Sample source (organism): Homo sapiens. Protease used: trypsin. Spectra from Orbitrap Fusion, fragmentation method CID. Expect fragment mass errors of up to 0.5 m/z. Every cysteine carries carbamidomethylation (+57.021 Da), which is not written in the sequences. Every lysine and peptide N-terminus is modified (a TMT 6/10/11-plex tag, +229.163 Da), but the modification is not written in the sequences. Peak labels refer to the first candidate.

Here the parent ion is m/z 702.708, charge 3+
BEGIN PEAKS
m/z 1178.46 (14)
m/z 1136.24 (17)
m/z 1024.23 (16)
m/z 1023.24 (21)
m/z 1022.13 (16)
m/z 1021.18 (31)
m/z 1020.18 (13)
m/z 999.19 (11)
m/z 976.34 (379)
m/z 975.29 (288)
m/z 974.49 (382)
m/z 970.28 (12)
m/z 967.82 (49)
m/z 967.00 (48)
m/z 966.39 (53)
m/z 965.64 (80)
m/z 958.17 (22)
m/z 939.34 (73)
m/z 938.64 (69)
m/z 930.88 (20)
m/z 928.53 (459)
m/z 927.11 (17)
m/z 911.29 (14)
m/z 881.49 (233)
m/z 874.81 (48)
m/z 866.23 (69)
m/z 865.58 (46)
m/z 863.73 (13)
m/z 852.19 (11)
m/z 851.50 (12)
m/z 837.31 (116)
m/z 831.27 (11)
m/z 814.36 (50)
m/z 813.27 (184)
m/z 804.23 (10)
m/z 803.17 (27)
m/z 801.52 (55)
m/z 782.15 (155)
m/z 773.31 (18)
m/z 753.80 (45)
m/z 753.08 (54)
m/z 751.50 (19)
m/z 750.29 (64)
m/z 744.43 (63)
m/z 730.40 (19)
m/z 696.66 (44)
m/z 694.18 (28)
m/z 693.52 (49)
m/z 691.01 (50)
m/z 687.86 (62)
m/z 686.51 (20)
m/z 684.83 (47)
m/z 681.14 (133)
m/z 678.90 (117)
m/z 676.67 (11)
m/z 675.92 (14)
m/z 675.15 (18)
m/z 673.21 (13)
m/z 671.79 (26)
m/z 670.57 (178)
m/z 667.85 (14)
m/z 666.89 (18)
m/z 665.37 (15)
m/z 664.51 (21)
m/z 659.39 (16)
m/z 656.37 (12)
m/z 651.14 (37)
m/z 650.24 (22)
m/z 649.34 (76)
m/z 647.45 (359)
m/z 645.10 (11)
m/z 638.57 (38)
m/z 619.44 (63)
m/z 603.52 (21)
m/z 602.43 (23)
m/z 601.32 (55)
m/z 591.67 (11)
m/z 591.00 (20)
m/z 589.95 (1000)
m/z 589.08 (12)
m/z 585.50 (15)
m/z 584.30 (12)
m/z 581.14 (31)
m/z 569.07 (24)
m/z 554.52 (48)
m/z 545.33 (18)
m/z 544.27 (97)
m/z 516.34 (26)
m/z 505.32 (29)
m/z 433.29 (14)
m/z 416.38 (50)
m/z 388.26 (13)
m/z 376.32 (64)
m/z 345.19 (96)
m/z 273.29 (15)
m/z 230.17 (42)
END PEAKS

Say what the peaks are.
345.19 -> b1; 376.32 -> y1; 416.38 -> b2; 505.32 -> y2; 516.34 -> a3; 544.27 -> b3; 545.33 -> b3 iso1; 589.95 -> y6^2; 619.44 -> y3; 647.45 -> y7^2; 678.90 -> b9^2; 681.14 -> b5-NH3; 750.29 -> y4; 782.15 -> y10^2; 801.52 -> b11^2; 813.27 -> b6; 814.36 -> b6 iso1; 837.31 -> y11-H2O^2 or y11-NH3^2; 881.49 -> y12^2; 928.53 -> b7

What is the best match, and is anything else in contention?
DAQGPDDAKMNEK
Posterior probability: 0.99

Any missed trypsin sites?
The number of missed sites is 1: after K9.

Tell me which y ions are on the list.
y1, y2, y3, y4, y6, y7, y10 and y12.